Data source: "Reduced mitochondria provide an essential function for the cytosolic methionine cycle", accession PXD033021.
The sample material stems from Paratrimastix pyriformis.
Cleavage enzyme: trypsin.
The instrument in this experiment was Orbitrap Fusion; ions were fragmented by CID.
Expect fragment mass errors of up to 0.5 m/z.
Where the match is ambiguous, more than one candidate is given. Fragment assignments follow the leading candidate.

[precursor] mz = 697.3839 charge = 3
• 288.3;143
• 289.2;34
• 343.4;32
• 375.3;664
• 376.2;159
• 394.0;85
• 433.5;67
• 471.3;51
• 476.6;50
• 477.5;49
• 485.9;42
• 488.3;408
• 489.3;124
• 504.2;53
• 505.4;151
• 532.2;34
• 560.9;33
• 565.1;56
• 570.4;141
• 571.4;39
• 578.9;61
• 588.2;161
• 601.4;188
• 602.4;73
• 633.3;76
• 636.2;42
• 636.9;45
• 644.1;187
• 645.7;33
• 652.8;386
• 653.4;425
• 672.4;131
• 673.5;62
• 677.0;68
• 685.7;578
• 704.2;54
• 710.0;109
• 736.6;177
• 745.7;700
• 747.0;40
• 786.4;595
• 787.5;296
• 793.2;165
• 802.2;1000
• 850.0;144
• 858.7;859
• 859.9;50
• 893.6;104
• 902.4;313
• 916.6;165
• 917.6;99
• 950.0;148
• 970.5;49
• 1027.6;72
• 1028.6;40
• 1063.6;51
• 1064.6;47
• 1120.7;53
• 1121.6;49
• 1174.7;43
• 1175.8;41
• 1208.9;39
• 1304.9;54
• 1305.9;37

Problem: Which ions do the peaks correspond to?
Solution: 288.3 -> y2, 343.4 -> b1, 375.3 -> y3, 376.2 -> y3 iso1, 394.0 -> b6++, 488.3 -> y4, 489.3 -> y4 iso1, 505.4 -> b9-H2O++, 560.9 -> y10++, 570.4 -> b4, 571.4 -> b4 iso1, 578.9 -> b10-H2O++, 588.2 -> b10++, 601.4 -> y5, 602.4 -> y5 iso1, 644.1 -> y12-H2O++, 652.8 -> y12++, 672.4 -> y6, 673.5 -> y6 iso1, 710.0 -> b12++, 736.6 -> b13-H2O++, 745.7 -> b13++, 786.4 -> b6, 787.5 -> b6 iso1, 793.2 -> b14-H2O++, 802.2 -> b14++, 858.7 -> b15++, 902.4 -> b16++, 916.6 -> y8, 917.6 -> y8 iso1, 970.5 -> b8, 1027.6 -> b9, 1028.6 -> b9 iso1, 1063.6 -> y9, 1120.7 -> y10, 1174.7 -> b10

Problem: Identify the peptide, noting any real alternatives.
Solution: [TMT6plex]-LAGVDTPSGFDEALLSLR (prob. 99%)

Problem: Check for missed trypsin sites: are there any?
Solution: None present.

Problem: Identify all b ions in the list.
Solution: b1, b4, b6, b8, b9, b10, b12, b13, b14, b15 and b16.

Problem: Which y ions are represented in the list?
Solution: y2, y3, y4, y5, y6, y8, y9, y10 and y12.